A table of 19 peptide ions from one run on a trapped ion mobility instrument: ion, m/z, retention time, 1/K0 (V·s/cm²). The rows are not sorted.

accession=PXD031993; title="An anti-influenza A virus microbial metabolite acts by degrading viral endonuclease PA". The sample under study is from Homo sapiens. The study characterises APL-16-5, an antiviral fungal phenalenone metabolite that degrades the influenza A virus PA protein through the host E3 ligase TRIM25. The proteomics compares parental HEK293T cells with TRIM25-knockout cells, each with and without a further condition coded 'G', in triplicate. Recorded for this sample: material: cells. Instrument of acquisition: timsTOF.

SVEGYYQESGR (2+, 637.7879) RT 15.9 min; 1/K0 = 0.925
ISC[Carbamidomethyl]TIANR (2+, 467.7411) RT 11.4 min; 1/K0 = 0.807
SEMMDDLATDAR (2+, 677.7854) RT 34.4 min; 1/K0 = 0.979
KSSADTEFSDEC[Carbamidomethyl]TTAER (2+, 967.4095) RT 13.0 min; 1/K0 = 1.124
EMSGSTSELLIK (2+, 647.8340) RT 38.8 min; 1/K0 = 0.947
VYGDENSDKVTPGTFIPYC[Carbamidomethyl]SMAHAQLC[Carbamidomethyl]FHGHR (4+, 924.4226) RT 51.6 min; 1/K0 = 1.129
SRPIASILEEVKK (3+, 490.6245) RT 37.6 min; 1/K0 = 0.820
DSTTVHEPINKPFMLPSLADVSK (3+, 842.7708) RT 61.9 min; 1/K0 = 1.008
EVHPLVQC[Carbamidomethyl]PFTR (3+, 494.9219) RT 35.8 min; 1/K0 = 0.775
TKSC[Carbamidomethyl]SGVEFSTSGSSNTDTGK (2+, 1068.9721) RT 12.5 min; 1/K0 = 1.182
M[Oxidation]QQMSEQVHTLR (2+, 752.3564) RT 13.6 min; 1/K0 = 1.052
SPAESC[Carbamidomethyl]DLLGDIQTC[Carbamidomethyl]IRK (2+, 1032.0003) RT 54.0 min; 1/K0 = 1.226
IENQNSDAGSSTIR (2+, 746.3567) RT 8.8 min; 1/K0 = 0.990
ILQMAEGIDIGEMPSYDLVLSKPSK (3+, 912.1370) RT 77.5 min; 1/K0 = 0.975
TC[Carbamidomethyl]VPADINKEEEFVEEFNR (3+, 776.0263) RT 58.8 min; 1/K0 = 0.937
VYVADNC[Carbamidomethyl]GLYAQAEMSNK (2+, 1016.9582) RT 39.9 min; 1/K0 = 1.174
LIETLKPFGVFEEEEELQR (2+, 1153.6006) RT 70.9 min; 1/K0 = 1.299
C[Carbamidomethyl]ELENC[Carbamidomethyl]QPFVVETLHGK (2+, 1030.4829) RT 46.7 min; 1/K0 = 1.188
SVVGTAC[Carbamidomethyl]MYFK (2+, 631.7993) RT 46.2 min; 1/K0 = 0.955